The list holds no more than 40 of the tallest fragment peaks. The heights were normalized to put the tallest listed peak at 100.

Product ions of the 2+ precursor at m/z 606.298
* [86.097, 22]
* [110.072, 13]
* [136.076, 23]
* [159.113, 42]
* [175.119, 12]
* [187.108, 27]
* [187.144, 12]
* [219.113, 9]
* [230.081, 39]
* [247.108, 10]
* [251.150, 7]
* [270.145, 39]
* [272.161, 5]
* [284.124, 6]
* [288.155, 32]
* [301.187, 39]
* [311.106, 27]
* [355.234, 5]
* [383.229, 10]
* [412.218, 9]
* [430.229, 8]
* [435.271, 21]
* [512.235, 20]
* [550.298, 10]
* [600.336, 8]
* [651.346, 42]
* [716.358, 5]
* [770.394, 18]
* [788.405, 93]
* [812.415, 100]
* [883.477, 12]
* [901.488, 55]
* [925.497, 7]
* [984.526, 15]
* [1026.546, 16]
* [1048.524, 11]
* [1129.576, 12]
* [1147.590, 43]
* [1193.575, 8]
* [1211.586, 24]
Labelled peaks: y1 +R 175.119, y3 +LF 435.271, y4 +D 550.298, y5 +T 651.346, y6 +H 788.405, y7 +I 901.488, y8 +M(ox) 1048.524, b2 +YM(ox) 311.106, y6-H2O 770.394, y7-H2O 883.477, y8-CH4SO 984.526, b2-CH4SO 247.108, prec 1211.586, imm L/I 86.097, imm H 110.072, imm Y 136.076
Peptide call: YM(ox)IHTDLFR 99%
Chemical formula: C55H82N14O15S | Monoisotopic mass: 1210.5805 Da | Matched intensity: 45% | Bond coverage: 7 of 8 | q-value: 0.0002 | Protein match: NADH-quinone oxidoreductase subunit H (nuoH, A0A060HJG6) | Protein positions: 73-81 | Protein's organism: Nitrososphaera viennensis | Neutral mass: 1210.581 Da | Order not shown by the fragments: L7-F8

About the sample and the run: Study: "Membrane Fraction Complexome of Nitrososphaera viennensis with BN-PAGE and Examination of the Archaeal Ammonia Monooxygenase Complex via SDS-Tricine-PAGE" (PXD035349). This one is from Nitrososphaera viennensis EN76. Recorded for this sample: strain: EN76; material: membrane fraction; medium: freshwater medium with ammonium chloride and pyruvate; setting: continuous bioreactor culture; extract: n-dodecyl-beta-D-maltoside solubilised membrane proteins, gel bands. Peptides were produced with trypsin as the protease. Spectra were acquired on Q Exactive HF. Multiply charged fragments may be listed at their singly charged m/z, since the data were charge-deconvoluted.